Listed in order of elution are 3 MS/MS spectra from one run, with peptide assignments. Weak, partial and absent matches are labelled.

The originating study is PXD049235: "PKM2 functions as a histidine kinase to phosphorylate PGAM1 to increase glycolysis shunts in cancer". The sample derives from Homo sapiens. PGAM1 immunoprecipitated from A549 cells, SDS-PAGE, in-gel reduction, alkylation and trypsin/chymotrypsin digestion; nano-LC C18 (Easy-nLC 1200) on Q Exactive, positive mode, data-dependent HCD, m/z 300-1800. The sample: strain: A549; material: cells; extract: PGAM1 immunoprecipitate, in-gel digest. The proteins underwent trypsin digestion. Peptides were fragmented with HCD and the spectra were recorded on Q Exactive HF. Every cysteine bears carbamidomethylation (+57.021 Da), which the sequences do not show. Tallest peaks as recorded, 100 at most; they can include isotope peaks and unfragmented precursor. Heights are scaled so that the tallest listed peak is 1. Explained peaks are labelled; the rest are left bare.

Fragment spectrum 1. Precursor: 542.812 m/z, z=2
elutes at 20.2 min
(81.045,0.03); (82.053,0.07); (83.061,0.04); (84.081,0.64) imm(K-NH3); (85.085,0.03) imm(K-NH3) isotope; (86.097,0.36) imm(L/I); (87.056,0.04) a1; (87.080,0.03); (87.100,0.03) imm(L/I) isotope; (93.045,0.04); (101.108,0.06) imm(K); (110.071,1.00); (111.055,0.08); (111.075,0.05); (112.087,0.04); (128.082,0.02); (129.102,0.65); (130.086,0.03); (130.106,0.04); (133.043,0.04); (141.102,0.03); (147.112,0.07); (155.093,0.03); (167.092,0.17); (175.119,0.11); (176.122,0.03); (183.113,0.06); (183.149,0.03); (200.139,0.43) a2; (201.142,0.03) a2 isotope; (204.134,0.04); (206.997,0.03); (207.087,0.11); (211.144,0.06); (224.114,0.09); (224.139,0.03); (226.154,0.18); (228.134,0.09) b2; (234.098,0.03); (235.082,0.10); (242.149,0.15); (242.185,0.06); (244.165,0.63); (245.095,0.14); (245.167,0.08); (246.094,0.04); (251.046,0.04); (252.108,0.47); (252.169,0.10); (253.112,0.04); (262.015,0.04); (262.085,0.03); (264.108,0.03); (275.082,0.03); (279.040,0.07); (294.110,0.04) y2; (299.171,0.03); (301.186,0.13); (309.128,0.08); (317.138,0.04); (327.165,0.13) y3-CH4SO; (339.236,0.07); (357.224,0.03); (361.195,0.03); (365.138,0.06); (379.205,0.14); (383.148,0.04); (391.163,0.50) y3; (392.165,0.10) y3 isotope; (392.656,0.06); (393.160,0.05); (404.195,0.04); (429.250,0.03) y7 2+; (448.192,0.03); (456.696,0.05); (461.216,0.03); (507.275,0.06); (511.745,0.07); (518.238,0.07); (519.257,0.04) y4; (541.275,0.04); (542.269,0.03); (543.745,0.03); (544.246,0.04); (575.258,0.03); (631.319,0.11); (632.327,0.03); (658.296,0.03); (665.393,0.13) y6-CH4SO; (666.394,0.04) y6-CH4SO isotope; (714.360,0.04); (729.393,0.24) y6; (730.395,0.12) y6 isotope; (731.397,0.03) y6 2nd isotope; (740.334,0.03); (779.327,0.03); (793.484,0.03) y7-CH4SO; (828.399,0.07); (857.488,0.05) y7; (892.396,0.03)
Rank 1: NLKPIKPM[+15.9949]Q
Est. probability: 30%
Alternative assignments: nothing close

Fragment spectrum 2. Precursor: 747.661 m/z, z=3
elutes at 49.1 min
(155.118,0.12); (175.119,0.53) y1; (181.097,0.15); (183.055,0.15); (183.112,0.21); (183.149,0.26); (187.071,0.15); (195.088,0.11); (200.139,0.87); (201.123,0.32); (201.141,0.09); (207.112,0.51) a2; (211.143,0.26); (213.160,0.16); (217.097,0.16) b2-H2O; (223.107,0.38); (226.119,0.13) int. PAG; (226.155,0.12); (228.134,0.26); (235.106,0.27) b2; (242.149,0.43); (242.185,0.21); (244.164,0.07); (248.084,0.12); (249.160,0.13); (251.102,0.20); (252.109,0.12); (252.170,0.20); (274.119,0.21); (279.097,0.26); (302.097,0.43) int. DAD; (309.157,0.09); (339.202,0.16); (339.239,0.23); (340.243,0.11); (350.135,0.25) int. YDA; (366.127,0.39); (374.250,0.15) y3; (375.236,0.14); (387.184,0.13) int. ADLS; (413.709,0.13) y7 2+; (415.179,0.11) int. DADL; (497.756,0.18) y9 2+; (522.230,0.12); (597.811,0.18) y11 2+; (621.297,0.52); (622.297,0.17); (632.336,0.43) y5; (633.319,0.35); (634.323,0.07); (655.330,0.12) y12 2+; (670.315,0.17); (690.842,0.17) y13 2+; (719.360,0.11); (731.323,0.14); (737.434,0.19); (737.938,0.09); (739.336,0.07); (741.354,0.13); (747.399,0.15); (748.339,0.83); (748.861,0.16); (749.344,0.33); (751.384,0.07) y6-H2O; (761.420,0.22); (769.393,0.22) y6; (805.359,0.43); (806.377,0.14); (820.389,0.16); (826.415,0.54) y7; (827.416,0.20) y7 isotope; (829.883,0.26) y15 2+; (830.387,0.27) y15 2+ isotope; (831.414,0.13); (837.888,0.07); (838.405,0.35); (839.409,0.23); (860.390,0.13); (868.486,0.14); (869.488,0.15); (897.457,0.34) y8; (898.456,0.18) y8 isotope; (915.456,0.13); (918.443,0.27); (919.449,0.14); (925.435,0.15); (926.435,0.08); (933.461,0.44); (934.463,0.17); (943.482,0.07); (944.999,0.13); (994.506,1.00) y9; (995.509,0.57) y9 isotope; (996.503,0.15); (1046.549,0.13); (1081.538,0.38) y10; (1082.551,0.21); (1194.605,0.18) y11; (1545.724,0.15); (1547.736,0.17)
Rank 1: FSCWYDADLSPAGHEEAKR selected as M+2
Est. probability: 99%
Alternative assignments: nothing close
Molecular formula: C98H139N27O32S
Monoisotopic mass: 2237.9800 Da
Explained intensity: 35%
Order not shown by the fragments: F1-S2, C3-W4, Y5-D6, A17-K18

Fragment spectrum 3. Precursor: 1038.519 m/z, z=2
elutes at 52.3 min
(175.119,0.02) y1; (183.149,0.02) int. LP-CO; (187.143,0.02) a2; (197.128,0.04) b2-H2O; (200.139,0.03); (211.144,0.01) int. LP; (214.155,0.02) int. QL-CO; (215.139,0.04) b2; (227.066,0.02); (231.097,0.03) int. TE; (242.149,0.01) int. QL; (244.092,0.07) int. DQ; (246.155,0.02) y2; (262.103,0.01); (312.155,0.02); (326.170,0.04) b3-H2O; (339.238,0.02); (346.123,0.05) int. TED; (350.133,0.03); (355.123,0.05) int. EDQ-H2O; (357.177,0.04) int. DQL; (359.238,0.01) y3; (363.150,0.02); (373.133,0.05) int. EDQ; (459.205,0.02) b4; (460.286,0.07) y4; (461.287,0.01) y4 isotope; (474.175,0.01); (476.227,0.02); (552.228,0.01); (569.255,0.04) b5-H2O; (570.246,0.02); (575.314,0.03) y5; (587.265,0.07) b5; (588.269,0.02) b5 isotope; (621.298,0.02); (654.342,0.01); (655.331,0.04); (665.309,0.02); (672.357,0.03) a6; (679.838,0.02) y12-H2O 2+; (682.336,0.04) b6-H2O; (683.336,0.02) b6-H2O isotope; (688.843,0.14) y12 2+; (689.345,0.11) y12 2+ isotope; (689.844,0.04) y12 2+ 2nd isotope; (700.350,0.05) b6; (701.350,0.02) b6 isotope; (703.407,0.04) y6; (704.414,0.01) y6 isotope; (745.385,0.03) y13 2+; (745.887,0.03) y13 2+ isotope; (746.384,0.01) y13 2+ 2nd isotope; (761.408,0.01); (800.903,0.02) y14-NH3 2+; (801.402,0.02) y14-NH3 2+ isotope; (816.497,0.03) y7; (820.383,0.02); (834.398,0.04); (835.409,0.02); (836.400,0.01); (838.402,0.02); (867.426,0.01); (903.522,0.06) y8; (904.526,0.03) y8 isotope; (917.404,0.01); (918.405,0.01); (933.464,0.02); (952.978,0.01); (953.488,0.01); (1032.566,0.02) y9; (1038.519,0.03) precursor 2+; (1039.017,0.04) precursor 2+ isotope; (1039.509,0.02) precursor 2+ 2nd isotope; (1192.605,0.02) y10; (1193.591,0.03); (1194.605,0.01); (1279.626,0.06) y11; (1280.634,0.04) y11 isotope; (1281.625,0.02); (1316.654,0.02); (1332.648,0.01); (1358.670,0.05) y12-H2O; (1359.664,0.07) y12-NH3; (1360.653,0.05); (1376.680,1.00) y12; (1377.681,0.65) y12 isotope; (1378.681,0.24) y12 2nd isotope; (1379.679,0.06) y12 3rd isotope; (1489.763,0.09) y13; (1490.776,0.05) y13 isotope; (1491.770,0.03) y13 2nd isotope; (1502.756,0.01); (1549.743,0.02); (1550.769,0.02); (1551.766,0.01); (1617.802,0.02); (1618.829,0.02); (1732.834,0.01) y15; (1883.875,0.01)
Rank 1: LTEDQLPSCESLKDTIAR
Est. probability: 99%
Alternative assignments: nothing close
Molecular formula: C86H146N24O33S
Monoisotopic mass: 2075.0205 Da
Explained intensity: 84%
Order not shown by the fragments: L1-T2